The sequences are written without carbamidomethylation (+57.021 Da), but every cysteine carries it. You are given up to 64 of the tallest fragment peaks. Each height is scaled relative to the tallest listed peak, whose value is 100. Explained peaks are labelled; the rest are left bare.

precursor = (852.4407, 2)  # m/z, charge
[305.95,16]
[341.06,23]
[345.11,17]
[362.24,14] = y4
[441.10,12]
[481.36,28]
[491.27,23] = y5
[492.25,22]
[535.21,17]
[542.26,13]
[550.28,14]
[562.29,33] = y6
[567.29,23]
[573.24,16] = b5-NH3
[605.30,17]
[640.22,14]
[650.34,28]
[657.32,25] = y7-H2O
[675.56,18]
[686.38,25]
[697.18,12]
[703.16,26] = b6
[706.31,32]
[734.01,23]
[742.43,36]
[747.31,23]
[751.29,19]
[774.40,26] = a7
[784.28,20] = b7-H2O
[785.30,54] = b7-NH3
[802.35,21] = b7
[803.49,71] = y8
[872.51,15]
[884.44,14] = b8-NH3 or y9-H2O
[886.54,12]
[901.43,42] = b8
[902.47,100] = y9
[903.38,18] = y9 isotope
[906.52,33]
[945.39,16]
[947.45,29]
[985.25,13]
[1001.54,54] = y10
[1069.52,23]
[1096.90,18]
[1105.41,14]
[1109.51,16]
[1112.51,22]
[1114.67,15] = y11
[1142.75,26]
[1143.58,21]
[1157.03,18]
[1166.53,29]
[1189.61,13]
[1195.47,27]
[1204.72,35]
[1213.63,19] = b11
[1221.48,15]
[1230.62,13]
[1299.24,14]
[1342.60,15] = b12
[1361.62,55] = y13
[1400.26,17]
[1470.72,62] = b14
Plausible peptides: {"DNISCLVVQLAEGASK": "firm"}
Modified residues: only the fixed ones
Chemical formula: C71H122N20O26S
Calculated monoisotopic mass: 1702.8560 Da
Error: +6.4 ppm
Share of listed intensity explained: 45%
Order not fixed by the main ion series: D1-I3, S4-C5, Q9-L10, G13-A14, S15-K16

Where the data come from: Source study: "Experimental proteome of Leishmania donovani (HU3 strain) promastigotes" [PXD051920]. This one is from Leishmania donovani. Experimental condition: strain: HU3; material: promastigote cells; time: mid-logarithmic growth phase; medium: RPMI with 10% fetal bovine serum and hemin. The digestion used trypsin. The instrument was LTQ Orbitrap Velos. Fragment m/z values are accurate only to about 0.5.